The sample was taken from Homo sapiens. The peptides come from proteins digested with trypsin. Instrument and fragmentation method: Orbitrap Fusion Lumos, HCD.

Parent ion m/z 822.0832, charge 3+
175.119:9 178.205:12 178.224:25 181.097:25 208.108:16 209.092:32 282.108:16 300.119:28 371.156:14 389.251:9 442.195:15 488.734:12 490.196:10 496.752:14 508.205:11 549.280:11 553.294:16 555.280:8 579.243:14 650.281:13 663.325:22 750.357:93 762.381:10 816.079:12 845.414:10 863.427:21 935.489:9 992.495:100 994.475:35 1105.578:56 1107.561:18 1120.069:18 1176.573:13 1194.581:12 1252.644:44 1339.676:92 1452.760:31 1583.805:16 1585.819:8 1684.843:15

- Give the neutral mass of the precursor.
  The neutral mass is 2463.228 Da, from (m/z − 1.00728) × 3.

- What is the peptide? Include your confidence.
  QPPSDAALTMLSFIK[GG]SNC[Carbamidomethyl]TLR
Probability: 99%
Other possibilities: n/a

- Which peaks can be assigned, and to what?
  175.119: y1, 389.251: y3, 549.280: y4, 663.325: y5, 750.357: y6, 992.495: y7, 496.752: y7^2, 1105.578: y8, 553.294: y8^2, 1252.644: y9, 1339.676: y10, 1452.760: y11, 1583.805: y12, 1684.843: y13, 1120.069: y19^2, 208.108: b2-H2O, 209.092: b2-NH3, 508.205: b5-NH3, 579.243: b6-NH3, 650.281: b7-NH3, 762.381: b8-H2O, 863.427: b9-H2O, 994.475: b10-H2O, 1107.561: b11-H2O, 1194.581: b12-H2O, 816.079: precursor-H2O^3, 282.108: int(PSD-H2O), 300.119: int(PSD), 371.156: int(PSDA), 442.195: int(PSDAA), 555.280: int(PSDAAL)

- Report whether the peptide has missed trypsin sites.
  No.

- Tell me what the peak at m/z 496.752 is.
  The peak at m/z 496.752 is y7^2: the last 7 residues (KSNCTLR), charge 2+.

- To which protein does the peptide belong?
  E3 ubiquitin-protein ligase RNF213 (RNF213, Q63HN8), residues 1719 to 1739.